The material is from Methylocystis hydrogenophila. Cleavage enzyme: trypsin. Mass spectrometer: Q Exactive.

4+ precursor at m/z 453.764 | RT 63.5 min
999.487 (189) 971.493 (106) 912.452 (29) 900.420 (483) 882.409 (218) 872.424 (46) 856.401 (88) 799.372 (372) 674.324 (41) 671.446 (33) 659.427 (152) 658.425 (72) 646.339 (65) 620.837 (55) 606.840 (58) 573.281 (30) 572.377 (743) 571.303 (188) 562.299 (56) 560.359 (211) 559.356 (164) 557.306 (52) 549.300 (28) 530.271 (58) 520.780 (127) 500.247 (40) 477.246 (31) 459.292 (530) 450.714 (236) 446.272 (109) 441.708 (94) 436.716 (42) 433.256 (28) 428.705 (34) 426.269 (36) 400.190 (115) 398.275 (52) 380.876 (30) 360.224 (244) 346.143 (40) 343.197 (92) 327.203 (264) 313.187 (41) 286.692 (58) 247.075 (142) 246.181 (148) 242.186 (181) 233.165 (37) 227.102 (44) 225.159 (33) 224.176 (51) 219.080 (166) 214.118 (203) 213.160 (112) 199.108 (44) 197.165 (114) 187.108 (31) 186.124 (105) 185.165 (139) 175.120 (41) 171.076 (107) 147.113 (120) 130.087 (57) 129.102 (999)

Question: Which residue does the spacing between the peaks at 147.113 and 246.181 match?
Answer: The gap comes to 99.068. The residue that fits is valine (V), residue mass 99.068.

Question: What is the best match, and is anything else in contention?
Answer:
* KIPEFRPGDTVIVNVK, secure

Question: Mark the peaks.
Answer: 147.113 y1, 246.181 y2, 360.224 y3, 459.292 y4, 572.377 y5, 286.692 y5(2+), 671.446 y6, 242.186 b2, 520.780 b9(2+), 571.303 b10(2+), 620.837 b11(2+), 129.102 y1-H2O, 130.087 y1-NH3, 343.197 y3-NH3, 224.176 b2-H2O, 225.159 b2-NH3, 562.299 b10-H2O(2+), 313.187 VNV internal, 327.203 IVN internal, 426.269 VIVN internal, 530.271 PEFR internal

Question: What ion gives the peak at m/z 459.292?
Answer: The signal at m/z 459.292 corresponds to y4, namely the last 4 residues (VNVK), charge 1+.

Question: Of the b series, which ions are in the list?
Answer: b2, b9, b10 and b11.

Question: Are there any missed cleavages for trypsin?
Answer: 1, after K1.

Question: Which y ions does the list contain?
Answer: y1, y2, y3, y4, y5 and y6.